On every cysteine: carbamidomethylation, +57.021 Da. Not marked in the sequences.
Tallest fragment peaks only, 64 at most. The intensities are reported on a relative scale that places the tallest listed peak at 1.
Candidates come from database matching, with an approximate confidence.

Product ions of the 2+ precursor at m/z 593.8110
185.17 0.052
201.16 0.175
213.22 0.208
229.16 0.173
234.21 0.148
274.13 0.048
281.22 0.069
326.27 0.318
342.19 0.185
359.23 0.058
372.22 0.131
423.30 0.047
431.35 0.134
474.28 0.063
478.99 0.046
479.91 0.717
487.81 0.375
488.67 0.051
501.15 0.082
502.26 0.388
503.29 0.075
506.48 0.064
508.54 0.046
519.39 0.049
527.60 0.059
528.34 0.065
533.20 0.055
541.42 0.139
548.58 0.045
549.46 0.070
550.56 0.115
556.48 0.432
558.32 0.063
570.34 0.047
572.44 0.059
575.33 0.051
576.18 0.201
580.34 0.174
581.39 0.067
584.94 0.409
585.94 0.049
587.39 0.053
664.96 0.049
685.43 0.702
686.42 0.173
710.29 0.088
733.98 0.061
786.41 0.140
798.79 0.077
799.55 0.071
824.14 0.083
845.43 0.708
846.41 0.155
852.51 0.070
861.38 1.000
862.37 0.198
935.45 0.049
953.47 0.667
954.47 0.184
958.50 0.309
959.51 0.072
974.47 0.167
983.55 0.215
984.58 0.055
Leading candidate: DILCPSGPIKS (prob. 0.99)
Molecular formula: C51H87N13O17S
Error: +0.9 ppm
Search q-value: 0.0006
Source protein: Beta-galactosidase (GLB1, P16278)
Location: 390-400
Taxon: Homo sapiens
Neutral mass: 1185.607 Da
Termini: one end was not made by the enzyme
Stretches of unproven order: D1-I2, P5-I9
What each peak is: y2+ 234.21, y7+ 685.43, y8+ 845.43, y8++ 423.30, y9+ 958.50, y9++ 479.91, b2+ 229.16, b3+ 342.19, b4+ 502.26, b9+ 953.47, b10++ 541.42, y6-H2O+ 570.34, b9-H2O+ 935.45, a2+ 201.16, a4+ 474.28, precursor-H2O++ 584.94, b4+ iso1 503.29, y8+ iso1 846.41, b9+ iso1 954.47, y9+ iso1 959.51

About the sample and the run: Species of origin: Homo sapiens. The digest was prepared with chymotrypsin. The data were collected using CID fragmentation. Fragment m/z values are accurate only to about 0.5.